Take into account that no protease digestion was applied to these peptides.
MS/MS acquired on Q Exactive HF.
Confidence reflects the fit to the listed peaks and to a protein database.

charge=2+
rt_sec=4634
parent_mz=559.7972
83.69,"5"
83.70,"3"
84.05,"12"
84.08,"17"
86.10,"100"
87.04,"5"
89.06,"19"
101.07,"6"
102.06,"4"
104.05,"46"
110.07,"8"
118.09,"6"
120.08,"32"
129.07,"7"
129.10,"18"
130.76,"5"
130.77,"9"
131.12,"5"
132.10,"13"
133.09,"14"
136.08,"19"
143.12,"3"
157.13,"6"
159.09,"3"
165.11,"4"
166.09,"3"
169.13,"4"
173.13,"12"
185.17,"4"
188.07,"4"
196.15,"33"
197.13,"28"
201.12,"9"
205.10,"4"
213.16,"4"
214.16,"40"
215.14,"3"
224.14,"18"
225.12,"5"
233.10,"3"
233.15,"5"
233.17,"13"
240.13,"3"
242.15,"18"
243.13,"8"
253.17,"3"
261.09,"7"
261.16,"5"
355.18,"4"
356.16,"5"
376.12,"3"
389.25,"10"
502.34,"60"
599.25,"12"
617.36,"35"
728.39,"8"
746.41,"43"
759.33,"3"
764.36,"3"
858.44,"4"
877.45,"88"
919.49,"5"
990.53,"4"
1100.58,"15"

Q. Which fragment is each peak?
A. 132.10 [y1] | 233.15 [y2] | 389.25 [y3] | 502.34 [y4] | 617.36 [y5] | 746.41 [y6] | 877.45 [y7] | 990.53 [y8] | 242.15 [b2] | 215.14 [y2-H2O] | 728.39 [y6-H2O] | 224.14 [b2-H2O] | 225.12 [b2-NH3] | 355.18 [b3-H2O] | 356.16 [b3-NH3] | 599.25 [b5-H2O] | 101.07 [a1] | 214.16 [a2] | 233.10 [internal ME-CO] | 261.09 [internal ME] | 376.12 [internal MED] | 84.05 [imm E-H2O] | 86.10 [imm L/I] | 102.06 [imm E] | 104.05 [imm M]

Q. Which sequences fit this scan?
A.
1) QIMEDLRTL (high)

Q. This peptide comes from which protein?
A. Sin3 histone deacetylase corepressor complex component SDS3 (SUDS3, Q9H7L9), residues 215 to 223.

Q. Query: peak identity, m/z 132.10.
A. The ion observed at m/z 132.10 is y1. It represents the last residue (L), charge 1+.